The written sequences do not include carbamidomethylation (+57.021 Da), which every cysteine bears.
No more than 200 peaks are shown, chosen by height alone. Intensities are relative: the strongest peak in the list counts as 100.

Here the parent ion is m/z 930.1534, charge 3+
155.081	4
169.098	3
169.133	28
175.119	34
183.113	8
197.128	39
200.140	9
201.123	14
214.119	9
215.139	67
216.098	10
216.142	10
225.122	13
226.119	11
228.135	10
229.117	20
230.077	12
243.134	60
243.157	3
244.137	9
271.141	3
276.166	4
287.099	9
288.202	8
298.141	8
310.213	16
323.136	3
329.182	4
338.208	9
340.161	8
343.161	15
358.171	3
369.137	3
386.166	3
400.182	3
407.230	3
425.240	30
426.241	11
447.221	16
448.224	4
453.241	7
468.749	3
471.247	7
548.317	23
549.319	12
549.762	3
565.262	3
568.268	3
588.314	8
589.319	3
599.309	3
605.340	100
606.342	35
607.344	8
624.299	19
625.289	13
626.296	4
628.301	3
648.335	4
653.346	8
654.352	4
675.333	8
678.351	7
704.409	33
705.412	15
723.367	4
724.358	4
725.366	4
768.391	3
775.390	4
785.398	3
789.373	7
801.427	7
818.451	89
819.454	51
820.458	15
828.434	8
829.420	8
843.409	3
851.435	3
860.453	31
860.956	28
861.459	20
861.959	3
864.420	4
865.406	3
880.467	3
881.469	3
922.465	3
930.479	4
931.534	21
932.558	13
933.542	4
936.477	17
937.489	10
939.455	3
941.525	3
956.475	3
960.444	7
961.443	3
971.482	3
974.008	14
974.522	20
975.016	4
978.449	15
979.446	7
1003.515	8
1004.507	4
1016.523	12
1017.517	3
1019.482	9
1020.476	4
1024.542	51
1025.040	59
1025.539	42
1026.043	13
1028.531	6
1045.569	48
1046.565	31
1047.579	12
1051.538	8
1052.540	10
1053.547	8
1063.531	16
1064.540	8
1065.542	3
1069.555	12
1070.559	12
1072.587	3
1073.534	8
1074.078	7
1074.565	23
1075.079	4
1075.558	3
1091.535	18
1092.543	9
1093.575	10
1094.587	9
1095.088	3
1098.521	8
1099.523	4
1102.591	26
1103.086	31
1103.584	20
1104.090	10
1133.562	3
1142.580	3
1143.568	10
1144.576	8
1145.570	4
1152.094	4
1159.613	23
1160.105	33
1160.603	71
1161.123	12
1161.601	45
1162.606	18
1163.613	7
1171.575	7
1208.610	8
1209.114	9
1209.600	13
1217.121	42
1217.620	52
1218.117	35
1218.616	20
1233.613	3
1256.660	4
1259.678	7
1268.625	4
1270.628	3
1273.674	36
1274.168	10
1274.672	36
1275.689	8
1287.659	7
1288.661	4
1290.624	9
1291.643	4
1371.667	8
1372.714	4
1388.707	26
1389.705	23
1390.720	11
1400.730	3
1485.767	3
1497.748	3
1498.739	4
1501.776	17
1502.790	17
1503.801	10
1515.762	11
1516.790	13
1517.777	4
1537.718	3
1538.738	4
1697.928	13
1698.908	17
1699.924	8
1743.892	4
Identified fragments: none made
Plausible peptides: unknown
Measured neutral mass: 2787.438 Da

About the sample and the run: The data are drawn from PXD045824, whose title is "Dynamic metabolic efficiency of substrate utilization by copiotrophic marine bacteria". The study covers Alteromonas macleodii and Ruegeria pomeroyi DSS-3. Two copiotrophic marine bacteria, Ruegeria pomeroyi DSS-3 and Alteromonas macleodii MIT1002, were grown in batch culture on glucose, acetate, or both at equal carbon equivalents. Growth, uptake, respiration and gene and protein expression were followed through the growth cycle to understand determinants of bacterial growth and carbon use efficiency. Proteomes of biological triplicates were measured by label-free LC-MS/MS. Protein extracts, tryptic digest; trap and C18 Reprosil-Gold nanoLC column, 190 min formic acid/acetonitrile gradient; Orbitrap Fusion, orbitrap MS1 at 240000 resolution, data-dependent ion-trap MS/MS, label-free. The sample: strain: DSS-3; material: cells; medium: acetate. The protease here was trypsin. Analysis was carried out on Orbitrap Fusion.